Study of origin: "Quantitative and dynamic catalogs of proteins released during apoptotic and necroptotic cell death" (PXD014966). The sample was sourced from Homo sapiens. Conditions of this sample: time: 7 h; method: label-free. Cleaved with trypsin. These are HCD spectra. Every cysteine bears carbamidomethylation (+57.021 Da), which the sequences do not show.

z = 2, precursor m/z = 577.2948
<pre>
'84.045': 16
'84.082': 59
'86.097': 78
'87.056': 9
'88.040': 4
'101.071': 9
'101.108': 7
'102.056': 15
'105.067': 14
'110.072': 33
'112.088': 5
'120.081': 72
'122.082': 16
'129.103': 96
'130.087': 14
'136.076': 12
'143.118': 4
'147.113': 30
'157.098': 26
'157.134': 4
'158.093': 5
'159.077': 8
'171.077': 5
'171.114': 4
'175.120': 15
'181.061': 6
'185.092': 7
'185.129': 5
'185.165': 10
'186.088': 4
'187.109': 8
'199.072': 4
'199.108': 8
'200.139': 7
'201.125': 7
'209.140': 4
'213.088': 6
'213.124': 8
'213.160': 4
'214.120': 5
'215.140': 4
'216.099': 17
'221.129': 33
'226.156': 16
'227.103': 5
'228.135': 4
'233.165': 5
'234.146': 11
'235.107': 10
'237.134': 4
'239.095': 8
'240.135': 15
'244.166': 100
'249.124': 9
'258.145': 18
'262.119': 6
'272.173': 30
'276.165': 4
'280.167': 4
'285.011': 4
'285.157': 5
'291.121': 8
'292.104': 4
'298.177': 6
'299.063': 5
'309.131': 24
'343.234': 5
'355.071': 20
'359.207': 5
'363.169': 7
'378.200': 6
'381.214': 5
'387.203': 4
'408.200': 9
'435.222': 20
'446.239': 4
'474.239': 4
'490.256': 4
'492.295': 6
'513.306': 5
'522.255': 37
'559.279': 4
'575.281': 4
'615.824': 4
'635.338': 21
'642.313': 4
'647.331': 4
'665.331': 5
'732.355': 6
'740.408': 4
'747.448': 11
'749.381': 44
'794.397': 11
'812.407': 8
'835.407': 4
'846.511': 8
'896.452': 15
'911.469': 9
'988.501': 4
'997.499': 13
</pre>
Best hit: GVTFNLSGGSSK (0.99)
Modified residues: none; Molecular formula: C49H80N14O18; Matched intensity: 45%; From protein: Protein HIDE1 (HIDE1, A8MVS5); Protein's organism: Homo sapiens; Precursor neutral mass: 1152.575 Da
Annotation: 84.08 = K-NH3 immonium, 86.10 = L/I immonium, 87.06 = N immonium, 101.11 = K immonium, 120.08 = F immonium, 129.10 = a2, 130.09 = y1-NH3, 147.11 = y1, 157.10 = b2, 234.15 = y2, 240.14 = b3-H2O, 258.15 = b3, 363.17 = TFN internal, 378.20 = y4, 387.20 = b4-H2O, 435.22 = y5, 522.26 = y6, 635.34 = y7, 732.36 = y8-NH3, 749.38 = y8, 896.45 = y9, 997.50 = y10
Probably mixed in: NGHVGISFVPK, charge 2, m/z 577.82; its peaks: 244.17 = y2, 309.13 = b3, 343.23 = y3, 408.20 = b4, 812.41 = b8, 846.51 = y8